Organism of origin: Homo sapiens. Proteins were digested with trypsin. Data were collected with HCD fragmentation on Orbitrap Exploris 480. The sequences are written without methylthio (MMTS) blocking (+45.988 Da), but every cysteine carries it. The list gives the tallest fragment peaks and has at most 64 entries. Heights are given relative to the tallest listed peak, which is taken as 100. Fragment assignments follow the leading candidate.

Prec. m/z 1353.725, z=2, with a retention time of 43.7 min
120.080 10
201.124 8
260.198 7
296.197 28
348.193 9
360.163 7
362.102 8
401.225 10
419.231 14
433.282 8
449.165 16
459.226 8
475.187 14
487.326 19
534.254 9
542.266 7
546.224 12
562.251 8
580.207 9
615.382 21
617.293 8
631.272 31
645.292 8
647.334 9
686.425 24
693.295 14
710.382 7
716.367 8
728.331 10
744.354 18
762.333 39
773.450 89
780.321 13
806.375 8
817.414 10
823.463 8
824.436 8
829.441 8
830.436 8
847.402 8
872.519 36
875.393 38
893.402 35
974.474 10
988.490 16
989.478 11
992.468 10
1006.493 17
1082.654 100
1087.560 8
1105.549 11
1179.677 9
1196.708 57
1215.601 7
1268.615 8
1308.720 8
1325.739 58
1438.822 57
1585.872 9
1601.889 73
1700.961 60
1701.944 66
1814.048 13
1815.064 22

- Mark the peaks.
  y2 = 260.198, y4 = 487.326, y5 = 615.382, y6 = 686.425, y7 = 773.450, y8 = 872.519, y10 = 1082.654, y11 = 1196.708, y12 = 1325.739, y13 = 1438.822, y14 = 1601.889, y15 = 1700.961, y16 = 1814.048, b2 = 201.124, b6 = 647.334, b8 = 893.402, b9 = 1006.493, b10 = 1105.549, b11 = 1268.615, y11-NH3 = 1179.677, y12-NH3 = 1308.720, b3-H2O = 296.197, b7-H2O = 744.354, b8-H2O = 875.393, b9-H2O = 988.490, b10-H2O = 1087.560, internal-SLF = 348.193, internal-DDM = 362.102, internal-SLFA = 419.231, internal-FADD = 449.165, internal-DMIV = 459.226, internal-DDMI = 475.187, F immonium = 120.080, y16 isotope = 1815.064

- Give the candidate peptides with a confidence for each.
  LSLFADDMIVYLENPIVSAQNLLK - 0.99

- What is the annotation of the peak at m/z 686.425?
  You are looking at y6 at m/z 686.425, which corresponds to the last 6 residues (AQNLLK), charge 1+.

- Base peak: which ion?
  m/z: 1082.654 | Ion: y10 | Description: the last 10 residues (PIVSAQNLLK), charge 1+

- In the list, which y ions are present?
  y2, y4, y5, y6, y7, y8, y10, y11, y12, y13, y14, y15 and y16.

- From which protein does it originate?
  LINE-1 retrotransposable element ORF2 protein (O00370), residues 697 to 720.